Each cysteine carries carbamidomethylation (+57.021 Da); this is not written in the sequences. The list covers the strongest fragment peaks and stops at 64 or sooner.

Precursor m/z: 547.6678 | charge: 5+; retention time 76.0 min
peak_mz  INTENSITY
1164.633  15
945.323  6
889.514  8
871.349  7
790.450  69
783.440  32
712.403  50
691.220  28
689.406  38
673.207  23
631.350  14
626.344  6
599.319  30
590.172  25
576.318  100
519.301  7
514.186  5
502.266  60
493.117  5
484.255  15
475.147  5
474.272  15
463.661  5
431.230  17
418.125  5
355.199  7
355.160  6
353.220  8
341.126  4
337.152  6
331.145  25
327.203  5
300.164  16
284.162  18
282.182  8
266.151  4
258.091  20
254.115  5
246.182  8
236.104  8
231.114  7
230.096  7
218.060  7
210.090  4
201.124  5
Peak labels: 201.124 -> internal-TV, 218.060 -> internal-CG, 230.096 -> internal-PC-CO, 246.182 -> y2, 258.091 -> internal-PC, 266.151 -> internal-PSV-H2O, 282.182 -> internal-PLA, 284.162 -> internal-PSV, 327.203 -> a4, 331.145 -> internal-LGC, 355.199 -> b4, 418.125 -> internal-PCC, 431.230 -> internal-PSVF, 474.272 -> a5, 475.147 -> internal-PCCG, 484.255 -> b5-H2O, 493.117 -> internal-CCGD, 502.266 -> b5, 519.301 -> y4, 576.318 -> y5, 590.172 -> internal-PCCGD, 599.319 -> b6, 631.350 -> y12^2+, 689.406 -> y6, 691.220 -> internal-PCCGDT, 712.403 -> b7, 783.440 -> b8, 790.450 -> y7, 889.514 -> y8, 1164.633 -> y11
Shortlist: {"APSVFPLAPCCGDTPSSTVTLGCLVK": "99%"}
Molecular formula: C118H192N30O38S3
Calculated mass: 2733.3176 Da
Precursor mass error: -5.5 ppm
Measured neutral mass: 2733.303 Da

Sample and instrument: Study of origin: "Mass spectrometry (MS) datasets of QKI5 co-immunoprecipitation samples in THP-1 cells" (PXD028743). Material from Homo sapiens was analysed. Sample details: strain: THP-1; material: nuclear lysate; treatment: anti-QKI5 immunoprecipitation. Cleaved with trypsin. Precursors were fragmented using HCD; instrument: Q Exactive.